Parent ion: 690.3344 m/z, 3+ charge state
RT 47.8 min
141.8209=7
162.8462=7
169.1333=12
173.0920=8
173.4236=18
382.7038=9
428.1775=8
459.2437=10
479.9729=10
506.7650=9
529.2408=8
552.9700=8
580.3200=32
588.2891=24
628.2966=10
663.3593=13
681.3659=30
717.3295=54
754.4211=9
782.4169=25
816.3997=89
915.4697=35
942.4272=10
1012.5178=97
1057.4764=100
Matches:
1. RPPSAATTC[Carbamidomethyl]DPVVEEHFR (0.99)
PTMs: carbamidomethylation on C9
Formula: C88H137N27O29S
Share of listed intensity explained: 86%
Bonds covered: 9 of 17
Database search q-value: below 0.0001
Protein's organism: Homo sapiens
Ion assignments: 173.0920 is int AT; 382.7038 is b8-H2O++; 459.2437 is y3; 506.7650 is y8++; 529.2408 is b10++; 580.3200 is b6; 588.2891 is y4; 663.3593 is b7-H2O; 681.3659 is b7; 717.3295 is y5; 754.4211 is a8; 782.4169 is b8; 816.3997 is y6; 915.4697 is y7; 1012.5178 is y8; 1057.4764 is b10

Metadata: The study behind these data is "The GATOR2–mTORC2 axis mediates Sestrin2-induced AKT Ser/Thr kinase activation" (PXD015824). The sample material stems from Homo sapiens. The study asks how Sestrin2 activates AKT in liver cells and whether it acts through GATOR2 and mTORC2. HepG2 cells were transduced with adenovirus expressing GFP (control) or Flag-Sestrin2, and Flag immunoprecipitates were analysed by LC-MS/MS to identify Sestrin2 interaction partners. Sample details: strain: HepG2; material: cell lysate; extract: anti-Flag pull-down; time: 24 h after adenovirus. Enzymatic digestion was performed using trypsin. Mass spectrometer Orbitrap Fusion, fragmentation HCD.